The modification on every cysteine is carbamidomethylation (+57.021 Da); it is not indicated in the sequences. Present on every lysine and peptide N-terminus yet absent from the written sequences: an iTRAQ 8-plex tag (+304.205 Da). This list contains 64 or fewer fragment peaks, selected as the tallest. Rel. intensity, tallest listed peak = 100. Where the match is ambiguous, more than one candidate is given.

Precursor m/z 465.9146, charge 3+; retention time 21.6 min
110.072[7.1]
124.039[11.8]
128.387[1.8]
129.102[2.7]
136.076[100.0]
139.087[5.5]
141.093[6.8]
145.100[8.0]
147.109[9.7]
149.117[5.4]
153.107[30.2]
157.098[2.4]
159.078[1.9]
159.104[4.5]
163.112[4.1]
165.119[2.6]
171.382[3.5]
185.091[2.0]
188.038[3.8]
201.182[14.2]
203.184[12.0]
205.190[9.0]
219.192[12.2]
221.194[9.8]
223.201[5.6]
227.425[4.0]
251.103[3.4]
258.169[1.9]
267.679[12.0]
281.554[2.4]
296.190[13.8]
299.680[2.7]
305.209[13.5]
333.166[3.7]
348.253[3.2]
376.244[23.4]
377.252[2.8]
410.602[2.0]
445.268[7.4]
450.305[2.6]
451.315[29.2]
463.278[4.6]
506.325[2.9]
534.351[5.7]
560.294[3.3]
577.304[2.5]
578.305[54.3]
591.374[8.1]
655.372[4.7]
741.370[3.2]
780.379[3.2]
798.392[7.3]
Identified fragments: 451.315 = y1 | 299.680 = y2^2 | 655.372 = y3 | 376.244 = b1 | 463.278 = b2 | 578.305 = b3 | 741.370 = b4 | 798.392 = b5 | 534.351 = y2-CH4SO | 267.679 = y2-CH4SO^2 | 591.374 = y3-CH4SO | 445.268 = b2-H2O | 560.294 = b3-H2O | 780.379 = b5-H2O | 348.253 = a1 | 136.076 = immonium Y | 305.209 = cleaved tag
Rank 1: ASDYGM[Oxidation]K
Confidence: 0.99
Formula: C46[13C]14H98N14[15N]2O19S | Calculated mass: 1394.7325 Da | Precursor error: -7.6 ppm | Bond coverage: 6 of 6 | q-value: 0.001 | Protein: Malectin (MLEC, A0A452EL72) | Species: Capra hircus | Order not fixed by the main ion series: none

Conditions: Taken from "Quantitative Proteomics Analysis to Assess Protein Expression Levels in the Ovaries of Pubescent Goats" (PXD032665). Taxon: Capra hircus. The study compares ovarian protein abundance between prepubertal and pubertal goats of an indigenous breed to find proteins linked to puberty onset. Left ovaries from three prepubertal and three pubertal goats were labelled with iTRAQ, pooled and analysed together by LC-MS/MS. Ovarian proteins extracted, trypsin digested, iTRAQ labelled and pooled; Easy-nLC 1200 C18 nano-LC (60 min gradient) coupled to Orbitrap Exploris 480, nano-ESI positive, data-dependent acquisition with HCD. The sample: strain: Anhui white goat; material: ovary; itraq mix: prepubertal and pubertal ovaries. The digestion used trypsin.